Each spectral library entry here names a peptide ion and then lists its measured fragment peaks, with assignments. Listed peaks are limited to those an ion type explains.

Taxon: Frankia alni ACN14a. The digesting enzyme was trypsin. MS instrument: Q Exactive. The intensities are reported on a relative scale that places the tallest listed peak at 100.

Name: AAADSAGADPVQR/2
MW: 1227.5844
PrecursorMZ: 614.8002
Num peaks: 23
101.072 2 imm(Q)
115.087 25 a2
143.082 58 b2
159.076 8 internal SA
175.119 27 y1
187.071 4 internal AD
203.065 3 internal DS
214.118 11 b3
256.093 9 internal ADS-H2O
258.107 10 internal AAD
274.103 10 internal ADS
286.150 2 y2-NH3
329.147 8 b4
345.138 3 internal AADS
398.168 4 b5-H2O
416.179 9 b5
482.273 3 y4-NH3
499.299 100 y4
685.366 7 y6
742.385 61 y7
813.423 29 y8
900.455 25 y9
1015.482 16 y10
Chance of being right: 0.99

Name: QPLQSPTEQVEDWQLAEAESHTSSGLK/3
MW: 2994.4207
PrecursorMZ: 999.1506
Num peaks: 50
209.092 9 b2-NH3
242.149 17 internal LQ
313.187 9 internal QLA
315.144 15 internal WQ
329.181 9 internal LQS
339.204 31 b3
344.146 9 internal VED
430.171 8 internal DWQ
450.236 11 b4-NH3
456.209 14 internal PTEQ
491.280 14 y5
536.281 10 b5-H2O
537.268 28 b5-NH3
554.294 7 b5
555.279 14 internal PTEQV
592.331 19 y6
608.791 9 y12++
665.335 9 y13++
684.314 8 internal PTEQVE
729.386 23 y7
816.419 36 y8
863.423 9 b8-H2O
864.426 9 b8-H2O iso1
881.429 18 b8
945.462 33 y9
991.494 24 b9-H2O
992.475 10 b9-NH3
993.145 8 parent-H2O+++
993.482 25 parent-NH3+++
1009.500 16 b9
1016.502 54 y10
1090.560 17 b10-H2O
1108.562 8 b10
1109.558 9 b10 iso1
1127.530 14 y11-H2O
1145.542 56 y11
1198.575 11 y12-H2O
1212.568 8 y22-H2O++
1216.579 100 y12
1219.602 16 b11-H2O
1265.092 17 y23++
1329.662 68 y13
1334.624 39 b12-H2O
1352.633 22 b12
1440.693 12 y14-NH3
1457.717 23 y14
1520.701 12 b13-H2O
1643.811 16 y15
1758.832 9 y16
1887.858 13 y17
Chance of being right: 0.99

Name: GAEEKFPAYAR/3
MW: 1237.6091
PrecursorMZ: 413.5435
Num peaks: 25
101.072 38 a2
102.055 12 imm(E)
112.087 4 imm(R-NH3)
120.081 100 imm(F)
129.066 24 b2
136.076 13 imm(Y)
157.109 1 y1-H2O
158.092 5 y1-NH3
175.119 33 y1
229.128 4 y2-NH3
246.156 14 y2
289.157 12 y5++
332.161 1 internal PAY
392.193 3 y3-NH3
405.217 4 internal EKF
409.220 31 y3
480.257 21 y4
515.247 2 b5
534.254 4 internal EEKF
546.777 3 y9-H2O++
560.287 1 y5-NH3
577.310 59 y5
644.305 1 b6-H2O
662.316 9 b6
724.378 17 y6
Chance of being right: 0.99

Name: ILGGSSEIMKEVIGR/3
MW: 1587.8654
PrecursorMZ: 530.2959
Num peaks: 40
158.092 1 y1-NH3
171.113 3 internal LG
175.119 9 y1
184.072 1 internal GGS-H2O
199.071 1 internal SE-H2O
199.181 76 a2
202.083 3 internal GGS
215.114 3 y2-NH3
215.139 7 internal EI-CO
217.082 3 internal SE
227.175 19 b2
232.141 17 y2
243.135 1 internal EI
284.197 1 b3
286.103 3 internal SSE-H2O
289.114 1 internal GGSS
304.115 2 internal SSE
312.156 2 internal SEI-H2O
315.168 1 internal LGGS
330.167 3 internal SEI
345.224 7 y3
351.219 1 y6++
416.740 2 y7++
444.293 12 y4
473.283 4 y8++
537.803 3 y9++
573.335 22 y5
581.320 8 y10++
616.326 2 y11-NH3++
624.833 8 y11++
653.346 13 y12++
672.851 10 y13-H2O++
681.856 100 y13++
701.431 26 y6
729.389 2 y14-H2O++
738.397 26 y14++
832.471 47 y7
945.556 25 y8
1074.595 10 y9
1161.627 6 y10
Chance of being right: 0.99